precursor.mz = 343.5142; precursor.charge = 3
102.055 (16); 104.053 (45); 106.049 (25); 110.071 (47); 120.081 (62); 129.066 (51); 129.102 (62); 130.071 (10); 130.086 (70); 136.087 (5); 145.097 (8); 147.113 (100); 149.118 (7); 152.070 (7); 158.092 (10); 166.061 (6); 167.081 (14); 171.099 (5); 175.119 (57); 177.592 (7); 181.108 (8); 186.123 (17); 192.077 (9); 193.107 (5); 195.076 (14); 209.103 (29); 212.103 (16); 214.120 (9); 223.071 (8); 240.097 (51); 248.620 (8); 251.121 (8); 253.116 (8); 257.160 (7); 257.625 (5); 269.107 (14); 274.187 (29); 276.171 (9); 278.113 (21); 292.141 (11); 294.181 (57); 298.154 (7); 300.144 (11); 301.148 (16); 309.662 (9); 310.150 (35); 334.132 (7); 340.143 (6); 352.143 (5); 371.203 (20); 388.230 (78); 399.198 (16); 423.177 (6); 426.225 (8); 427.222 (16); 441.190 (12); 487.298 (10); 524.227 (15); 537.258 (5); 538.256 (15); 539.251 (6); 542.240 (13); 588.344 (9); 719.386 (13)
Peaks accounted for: 175.12 [y1], 274.19 [y2], 388.23 [y3], 487.30 [y4], 588.34 [y5], 719.39 [y6], 310.15 [b3], 441.19 [b4], 542.24 [b5], 158.09 [y1-NH3], 257.16 [y2-NH3], 371.20 [y3-NH3], 292.14 [b3-H2O], 423.18 [b4-H2O], 524.23 [b5-H2O], 145.10 [a2], 340.14 [internal-AHM], 104.05 [immonium M], 110.07 [immonium H]
Proposed peptide: TAHMTVNVR
Confidence: very high, 99%
Modifications: none; Elemental formula: C42H73N15O13S; Matched intensity: 33%; Protein match: Vascular cell adhesion protein 1 isoform X1 (LOC106598299, A0A1S3QXK6); Measured neutral mass: 1027.521 Da; Stretches of unproven order: T1-H3

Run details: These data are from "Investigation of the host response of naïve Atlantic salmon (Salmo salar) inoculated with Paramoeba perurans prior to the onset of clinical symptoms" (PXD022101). The sample was obtained from Salmo salar. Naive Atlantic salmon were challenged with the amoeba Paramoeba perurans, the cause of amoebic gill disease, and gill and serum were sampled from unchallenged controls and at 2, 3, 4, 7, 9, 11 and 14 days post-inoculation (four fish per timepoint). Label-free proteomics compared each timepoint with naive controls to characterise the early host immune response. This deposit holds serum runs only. The proteins had been digested by trypsin. Instrument: Q Exactive, HCD.